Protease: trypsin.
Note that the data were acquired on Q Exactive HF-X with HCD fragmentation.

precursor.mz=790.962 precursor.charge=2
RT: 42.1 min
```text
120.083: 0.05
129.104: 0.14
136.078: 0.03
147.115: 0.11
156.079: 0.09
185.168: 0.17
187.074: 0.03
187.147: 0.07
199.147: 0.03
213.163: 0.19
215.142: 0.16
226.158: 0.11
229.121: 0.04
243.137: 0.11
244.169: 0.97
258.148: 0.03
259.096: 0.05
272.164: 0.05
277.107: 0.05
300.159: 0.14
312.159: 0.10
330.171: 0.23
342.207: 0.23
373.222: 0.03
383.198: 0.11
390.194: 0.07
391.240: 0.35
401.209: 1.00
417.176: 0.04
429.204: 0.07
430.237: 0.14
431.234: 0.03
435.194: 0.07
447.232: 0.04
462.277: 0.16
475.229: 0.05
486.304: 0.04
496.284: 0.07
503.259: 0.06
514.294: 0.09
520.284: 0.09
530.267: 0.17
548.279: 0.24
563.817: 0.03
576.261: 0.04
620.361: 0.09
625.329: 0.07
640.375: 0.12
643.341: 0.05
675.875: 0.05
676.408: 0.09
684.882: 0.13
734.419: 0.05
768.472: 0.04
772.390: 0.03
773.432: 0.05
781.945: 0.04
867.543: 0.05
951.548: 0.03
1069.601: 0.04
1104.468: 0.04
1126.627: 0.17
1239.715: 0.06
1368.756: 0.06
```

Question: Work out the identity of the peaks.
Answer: y1-H2O (129.104), y1 (147.115), a2 (185.168), b2 (213.163), y2-H2O (258.148), EIG internal (300.159), b3 (342.207), y4 (430.237), y11²⁺ (563.817), y12²⁺ (620.361), y6 (640.375), y13-H2O²⁺ (675.875), y13²⁺ (684.882), y14²⁺ (734.419), y7 (768.472), y8 (867.543), y10 (1069.601), y11 (1126.627), y12 (1239.715), y13 (1368.756)

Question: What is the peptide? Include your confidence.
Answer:
#1 IVEIGSDVKPLPGEK (99%)